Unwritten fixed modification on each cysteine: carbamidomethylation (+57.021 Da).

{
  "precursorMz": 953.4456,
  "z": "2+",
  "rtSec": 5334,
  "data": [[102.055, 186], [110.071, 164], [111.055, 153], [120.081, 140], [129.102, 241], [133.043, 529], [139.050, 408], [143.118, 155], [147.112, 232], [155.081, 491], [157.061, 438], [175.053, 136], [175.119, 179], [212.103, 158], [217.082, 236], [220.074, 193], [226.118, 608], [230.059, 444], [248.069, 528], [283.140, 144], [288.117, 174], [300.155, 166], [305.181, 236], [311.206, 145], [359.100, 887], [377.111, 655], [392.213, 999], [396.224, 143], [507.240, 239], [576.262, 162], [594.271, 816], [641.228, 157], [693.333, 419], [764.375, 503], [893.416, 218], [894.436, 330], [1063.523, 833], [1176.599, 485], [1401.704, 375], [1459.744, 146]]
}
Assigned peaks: {"147.112": "y1+ +K", "305.181": "y3+ +GT", "392.213": "y4+ +S", "507.240": "y5+ +D", "594.271": "y6+ +S", "693.333": "y7+ +V", "764.375": "y8+ +A", "893.416": "y9+ +E", "1063.523": "y11+ +GL", "1176.599": "y12+ +L", "1401.704": "y15+ +PGA", "248.069": "b2+ +CS", "377.111": "b3+ +E", "129.102": "y1-H2O+", "576.262": "y6-H2O+", "230.059": "b2-H2O+", "359.100": "b3-H2O+", "641.228": "b7-H2O+", "133.043": "a1+", "220.074": "a2+", "155.081": "internal GP", "212.103": "internal GPG", "217.082": "internal SE", "226.118": "internal AGP", "283.140": "internal AGPG", "288.117": "internal SEA", "300.155": "internal GLE", "396.224": "internal PGALG", "102.055": "immonium E"}
Potential peptides:
  CSEAGPGALGLEAVSDSGTK: 99%
Formula: C77H128N22O32S | Share of listed intensity explained: 83% | Bonds covered: 13 of 19 | From protein: Filamin-B (FLNB, O75369) | Protein positions: 1158-1177 | Precursor neutral mass: 1904.877 Da

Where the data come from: Source species: Homo sapiens. Conditions of this sample: strain: HUVEC (primary human umbilical vein endothelial cells); material: endothelial cells; treatment: interleukin 1-beta; extract: nuclear protein fraction; method: label-free DDA, Q Exactive. Fragmentation was carried out by HCD.